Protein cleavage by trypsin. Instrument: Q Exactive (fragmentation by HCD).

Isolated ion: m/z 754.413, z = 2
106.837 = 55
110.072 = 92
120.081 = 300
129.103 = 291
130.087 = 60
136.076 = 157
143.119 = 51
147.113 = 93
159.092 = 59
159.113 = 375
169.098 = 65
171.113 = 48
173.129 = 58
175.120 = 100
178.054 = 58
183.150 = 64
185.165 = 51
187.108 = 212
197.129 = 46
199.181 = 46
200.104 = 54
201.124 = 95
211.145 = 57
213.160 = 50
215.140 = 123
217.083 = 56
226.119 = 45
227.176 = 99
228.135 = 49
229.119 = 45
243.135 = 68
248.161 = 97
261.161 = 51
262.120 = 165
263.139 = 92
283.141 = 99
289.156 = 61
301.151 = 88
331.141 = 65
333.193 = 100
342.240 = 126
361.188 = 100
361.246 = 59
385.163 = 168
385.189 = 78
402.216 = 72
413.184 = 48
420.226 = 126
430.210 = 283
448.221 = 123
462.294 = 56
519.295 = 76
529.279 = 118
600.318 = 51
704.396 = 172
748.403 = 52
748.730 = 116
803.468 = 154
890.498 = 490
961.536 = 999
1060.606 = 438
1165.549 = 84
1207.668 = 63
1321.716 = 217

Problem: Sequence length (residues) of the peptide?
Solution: It contains 15 residues.

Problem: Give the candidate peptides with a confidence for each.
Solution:
- SVGGFVASVNQTLTK [very strong, 99%]

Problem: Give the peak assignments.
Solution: 961.536 [y9], 890.498 [y8], 1060.606 [y10], 159.113 [a2], 120.081 [imm F], 129.103 [y1-H2O], 430.210 [b5-H2O], 1321.716 [y13], 187.108 [b2], 704.396 [y6], 262.120 [int(GGF)], 803.468 [y7], 420.226 [a5], 448.221 [b5], 215.140 [int(TL)], 529.279 [b6-H2O], 361.188 [int(VGGF)], 283.141 [b4-H2O], 248.161 [y2], 147.113 [y1], 301.151 [b4], 169.098 [b2-H2O], 1207.668 [y11], 130.087 [y1-NH3], 361.246 [y3], 462.294 [y4], 600.318 [b7-H2O], 143.119 [int(VA-CO)], 171.113 [int(VA)], 197.129 [int(TL-H2O)], 226.119 [b3-H2O]

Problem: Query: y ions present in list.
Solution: y1, y2, y3, y4, y6, y7, y8, y9, y10, y11 and y13.

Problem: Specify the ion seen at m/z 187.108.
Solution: m/z 187.108 is labelled b2, which refers to the first 2 residues (SV), charge 1+.

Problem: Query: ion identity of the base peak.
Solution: At m/z 961.536: y9, corresponding to the last 9 residues (ASVNQTLTK), charge 1+.

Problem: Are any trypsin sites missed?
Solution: The peptide contains none.